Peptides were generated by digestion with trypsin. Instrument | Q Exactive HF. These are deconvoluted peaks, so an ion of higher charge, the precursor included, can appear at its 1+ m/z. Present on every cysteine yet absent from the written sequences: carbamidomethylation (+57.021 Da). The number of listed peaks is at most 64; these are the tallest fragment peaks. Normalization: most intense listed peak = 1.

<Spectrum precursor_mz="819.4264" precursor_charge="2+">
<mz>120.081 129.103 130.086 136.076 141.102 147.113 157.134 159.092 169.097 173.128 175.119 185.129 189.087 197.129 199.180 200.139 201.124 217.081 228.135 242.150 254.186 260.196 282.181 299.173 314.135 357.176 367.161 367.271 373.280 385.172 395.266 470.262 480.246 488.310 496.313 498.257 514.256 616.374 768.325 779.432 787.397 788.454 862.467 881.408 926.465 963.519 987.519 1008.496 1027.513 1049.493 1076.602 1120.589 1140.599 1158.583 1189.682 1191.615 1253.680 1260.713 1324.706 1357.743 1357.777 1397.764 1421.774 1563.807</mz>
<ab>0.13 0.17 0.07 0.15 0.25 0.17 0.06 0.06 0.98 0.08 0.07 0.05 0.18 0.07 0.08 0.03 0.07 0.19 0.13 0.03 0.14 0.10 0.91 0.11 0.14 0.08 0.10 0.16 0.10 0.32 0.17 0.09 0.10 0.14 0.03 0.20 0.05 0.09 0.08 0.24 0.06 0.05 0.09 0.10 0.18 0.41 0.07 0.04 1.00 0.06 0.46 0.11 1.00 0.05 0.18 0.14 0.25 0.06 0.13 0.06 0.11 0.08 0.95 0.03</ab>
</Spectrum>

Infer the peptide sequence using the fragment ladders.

The precursor, m/z 819.4264 with charge state 2+, has neutral mass 1636.838 Da.

y ladder (C-terminus first), start = water + proton (19.018):
y1 147.113: +128.095 = K
y2 260.196: +113.083 = L/I
y3 373.280: +113.084 = L/I
y4 488.310: +115.030 = D
y5 616.374: +128.064 = Q
y6 779.432: +163.058 = Y
y7 926.465: +147.033 = M(+15.99)
y8 1027.513: +101.048 = T
y9 1140.599: +113.086 = L/I
y10 1253.680: +113.081 = L/I
y11 1324.706: +71.026 = A
y12 1421.774: +97.068 = P
What remains between the final y ion and the whole peptide (MH+)? 216.07 = a gap consistent with D + T, or E + S

Here is the b series, read from the N-terminus and starting from a proton (1.007):
b2 217.081: +216.074 = a gap consistent with D + T, or E + S
b3 314.135: +97.054 = P
b4 385.172: +71.037 = A
b5 498.257: +113.085 = L/I

Putting the steps together: [216.074]PALLTM(ox)YQDLLK. This is not a full sequence. I and L are not distinguished.

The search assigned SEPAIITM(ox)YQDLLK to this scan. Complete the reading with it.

216.074 Da is SE, whose residues add up to 216.075.
Peptide mass: 1636.838 Da (calculated).

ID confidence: 0.99
Labelled peaks:
mz,ion
147.113,y1+ +K
260.196,y2+ +L
373.280,y3+ +L
488.310,y4+ +D
616.374,y5+ +Q
779.432,y6+ +Y
926.465,y7+ +M(ox)
1027.513,y8+ +T
514.256,y8++
1140.599,y9+ +I
1253.680,y10+ +I
1324.706,y11+ +A
1421.774,y12+ +P
217.081,b2+ +SE
314.135,b3+ +P
385.172,b4+ +A
498.257,b5+ +I
129.103,y1-H2O+
130.086,y1-NH3+
862.467,y7-CH4SO+
963.519,y8-CH4SO+
1076.602,y9-CH4SO+
1189.682,y10-CH4SO+
1260.713,y11-CH4SO+
1357.777,y12-CH4SO+
367.161,b4-H2O+
480.246,b5-H2O+
189.087,a2+
357.176,a4+
470.262,a5+
141.102,internal PA-CO
157.134,internal AI-CO
169.097,internal PA
185.129,internal AI
282.181,internal PAI
395.266,internal PAII
496.313,internal PAIIT
136.076,Imm-Y